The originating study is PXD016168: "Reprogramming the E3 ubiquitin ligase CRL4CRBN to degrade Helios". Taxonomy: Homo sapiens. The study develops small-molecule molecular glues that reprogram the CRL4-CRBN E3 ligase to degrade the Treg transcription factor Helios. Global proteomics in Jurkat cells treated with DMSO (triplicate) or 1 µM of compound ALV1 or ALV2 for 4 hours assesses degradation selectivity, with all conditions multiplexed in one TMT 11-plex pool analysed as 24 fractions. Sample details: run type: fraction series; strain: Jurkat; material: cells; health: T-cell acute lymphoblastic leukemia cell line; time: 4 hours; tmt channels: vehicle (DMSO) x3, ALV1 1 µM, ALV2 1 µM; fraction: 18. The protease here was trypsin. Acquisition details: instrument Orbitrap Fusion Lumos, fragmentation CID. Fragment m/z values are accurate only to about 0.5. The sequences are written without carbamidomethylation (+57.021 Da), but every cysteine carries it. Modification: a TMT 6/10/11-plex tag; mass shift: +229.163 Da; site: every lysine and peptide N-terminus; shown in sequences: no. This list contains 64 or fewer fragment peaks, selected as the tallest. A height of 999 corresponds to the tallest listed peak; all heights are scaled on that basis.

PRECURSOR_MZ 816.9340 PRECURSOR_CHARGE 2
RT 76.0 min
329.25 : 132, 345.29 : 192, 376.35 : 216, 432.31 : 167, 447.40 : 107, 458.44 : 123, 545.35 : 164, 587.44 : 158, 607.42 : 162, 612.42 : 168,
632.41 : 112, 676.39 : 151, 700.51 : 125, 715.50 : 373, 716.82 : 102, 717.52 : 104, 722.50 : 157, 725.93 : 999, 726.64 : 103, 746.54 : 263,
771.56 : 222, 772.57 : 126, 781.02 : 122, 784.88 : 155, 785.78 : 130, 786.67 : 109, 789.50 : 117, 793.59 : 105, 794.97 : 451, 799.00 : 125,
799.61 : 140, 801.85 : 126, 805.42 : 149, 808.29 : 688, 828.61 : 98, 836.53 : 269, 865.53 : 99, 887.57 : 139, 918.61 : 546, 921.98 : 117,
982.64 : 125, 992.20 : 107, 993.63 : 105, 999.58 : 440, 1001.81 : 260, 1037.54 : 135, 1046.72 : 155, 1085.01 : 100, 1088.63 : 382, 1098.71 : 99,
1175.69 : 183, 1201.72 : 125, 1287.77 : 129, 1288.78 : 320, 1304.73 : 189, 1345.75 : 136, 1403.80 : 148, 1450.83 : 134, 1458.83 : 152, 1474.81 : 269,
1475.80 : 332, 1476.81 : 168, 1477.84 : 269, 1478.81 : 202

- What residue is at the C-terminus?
  It is arginine (R).

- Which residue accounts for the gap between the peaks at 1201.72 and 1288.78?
  The distance between the peaks is 87.06, which fits the residue mass of serine (S), 87.03.

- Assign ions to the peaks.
  458.44 [y4] | 715.50 [y6] | 887.57 [y8] | 1088.63 [y10] | 1201.72 [y11] | 1288.78 [y12] | 345.29 [b1] | 432.31 [b2] | 545.35 [b3] | 632.41 [b4] | 746.54 [b5] | 918.61 [b7] | 1175.69 [b9] | 1345.75 [b11] | 1458.83 [b12] | 789.50 [a6] | 799.61 [b6-H2O or y7-NH3] | 808.29 [parent-H2O 2+]

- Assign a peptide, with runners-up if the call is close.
  DSLSNATPCAVLR
Reliability: 99%